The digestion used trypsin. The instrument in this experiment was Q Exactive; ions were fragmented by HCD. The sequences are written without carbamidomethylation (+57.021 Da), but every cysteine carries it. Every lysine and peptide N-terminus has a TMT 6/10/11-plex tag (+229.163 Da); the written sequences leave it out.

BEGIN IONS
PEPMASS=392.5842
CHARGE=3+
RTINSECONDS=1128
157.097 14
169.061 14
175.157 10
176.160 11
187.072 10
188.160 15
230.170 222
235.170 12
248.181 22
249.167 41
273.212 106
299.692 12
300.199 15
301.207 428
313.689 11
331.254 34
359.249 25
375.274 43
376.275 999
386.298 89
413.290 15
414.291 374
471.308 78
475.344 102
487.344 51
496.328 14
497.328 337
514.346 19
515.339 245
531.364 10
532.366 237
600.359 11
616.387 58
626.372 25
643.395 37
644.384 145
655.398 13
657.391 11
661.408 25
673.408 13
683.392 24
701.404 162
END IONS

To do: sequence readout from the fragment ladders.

For the precursor at m/z 392.5842 in charge state 3+, the neutral mass is 1174.731 Da.

y series, C-terminal end first, starting from the mass of water plus a proton (19.018):
y1 376.275: +357.257 = K(+229.16)
y2 475.344: +99.069 = V
y3 532.366: +57.022 = G
y4 661.408: +129.042 = E
Final y -> MH+: 514.33 = tentatively V + W, after taking off the terminal +229.16, order unknown

Reading the b ions from the N-terminus, with a proton (1.007) as the start:
b1 301.207: +300.200 = A with the terminal +229.16
b2 414.291: +113.084 = L/I
b3 515.339: +101.048 = T
b4 644.384: +129.045 = E
b5 701.404: +57.020 = G
From the end of the b ladder to the whole peptide (MH+, less water): 456.32 = tentatively K(+229.16) + V, order unknown

The matched peptide is ALTEGVK, calculated mass 1174.733 Da. Note that the steps do not separate L from I.

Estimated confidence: 95%
Peak annotations: 157.097 GV internal | 169.061 EG-H2O internal | 187.072 EG internal | 230.170 whole tag | 273.212 a1 | 301.207 b1 | 359.249 y1-NH3 | 376.275 y1 | 386.298 a2 | 414.291 b2 | 475.344 y2 | 487.344 a3 | 497.328 b3-H2O | 515.339 b3 | 532.366 y3 | 616.387 a4 | 626.372 b4-H2O | 643.395 y4-H2O | 644.384 b4 | 661.408 y4 | 673.408 a5 | 683.392 b5-H2O | 701.404 b5